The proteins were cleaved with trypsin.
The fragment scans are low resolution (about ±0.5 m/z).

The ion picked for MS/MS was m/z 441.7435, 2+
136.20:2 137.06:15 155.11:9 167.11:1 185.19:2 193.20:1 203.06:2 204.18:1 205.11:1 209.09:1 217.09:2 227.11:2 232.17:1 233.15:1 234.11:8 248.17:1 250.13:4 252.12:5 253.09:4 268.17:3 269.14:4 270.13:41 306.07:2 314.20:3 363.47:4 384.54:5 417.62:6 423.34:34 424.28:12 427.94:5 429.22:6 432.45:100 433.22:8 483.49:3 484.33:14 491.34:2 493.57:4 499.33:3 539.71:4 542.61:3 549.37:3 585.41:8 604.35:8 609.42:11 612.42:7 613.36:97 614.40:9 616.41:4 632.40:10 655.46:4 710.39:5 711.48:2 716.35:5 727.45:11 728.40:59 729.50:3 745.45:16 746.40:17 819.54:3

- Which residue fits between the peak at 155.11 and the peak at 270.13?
  Between the peaks lies a gap of 115.02, matching aspartate (D), for which the residue mass is 115.03.

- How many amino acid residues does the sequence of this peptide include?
  The peptide has 7 residues.

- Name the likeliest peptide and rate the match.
  R(+10)FGLEDK(+8) 99%

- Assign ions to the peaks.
  y1-H2O	137.06
y1	155.11
y2-H2O	252.12
y2	270.13
b2	314.20
p-H2O 2+	432.45
b4	484.33
b5	613.36
b5 M+1	614.40
b6-H2O	710.39
y6	716.35
b6	728.40
b6 M+1	729.50